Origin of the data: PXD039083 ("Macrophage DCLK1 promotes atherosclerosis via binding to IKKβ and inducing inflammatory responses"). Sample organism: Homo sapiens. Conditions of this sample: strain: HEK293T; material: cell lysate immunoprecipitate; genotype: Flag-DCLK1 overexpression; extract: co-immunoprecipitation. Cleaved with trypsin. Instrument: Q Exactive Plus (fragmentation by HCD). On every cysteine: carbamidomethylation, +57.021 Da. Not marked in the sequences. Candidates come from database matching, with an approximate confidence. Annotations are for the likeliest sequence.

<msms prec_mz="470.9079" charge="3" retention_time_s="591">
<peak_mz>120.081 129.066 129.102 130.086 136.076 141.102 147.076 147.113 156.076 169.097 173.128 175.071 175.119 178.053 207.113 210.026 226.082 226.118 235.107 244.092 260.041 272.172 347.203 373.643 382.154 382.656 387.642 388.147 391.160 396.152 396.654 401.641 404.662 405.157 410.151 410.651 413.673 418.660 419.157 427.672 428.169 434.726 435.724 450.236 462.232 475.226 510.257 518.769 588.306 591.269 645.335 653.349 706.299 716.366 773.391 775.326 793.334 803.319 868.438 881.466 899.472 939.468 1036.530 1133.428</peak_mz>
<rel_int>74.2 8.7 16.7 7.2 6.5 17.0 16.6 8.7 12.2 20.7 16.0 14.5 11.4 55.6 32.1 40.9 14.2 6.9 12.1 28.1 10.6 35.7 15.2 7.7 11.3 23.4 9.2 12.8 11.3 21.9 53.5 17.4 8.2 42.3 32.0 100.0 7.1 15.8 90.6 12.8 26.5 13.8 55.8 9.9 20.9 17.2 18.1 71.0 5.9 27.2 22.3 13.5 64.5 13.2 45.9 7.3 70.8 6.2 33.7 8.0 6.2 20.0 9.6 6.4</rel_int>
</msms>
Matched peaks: 518.769 y9++, 868.438 y7, 244.092 b3-H2O, 939.468 y8, 510.257 y9-NH3++, 147.076 a2, 175.071 b2, 434.726 y7++, 653.349 y5, 156.076 y1, 1036.530 y9
Sequence: SSSLPASQNNLRH, probability 99%
Mods: none | Calculated monoisotopic mass: 1409.7011 Da | Explained intensity: 16% | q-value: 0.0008 | From protein: ADP-ribosylation factor-like protein 2-binding protein (ARL2BP, Q9Y2Y0) | Position in protein: 151-163 | Protein's organism: Homo sapiens | Observed mass: 1409.702 Da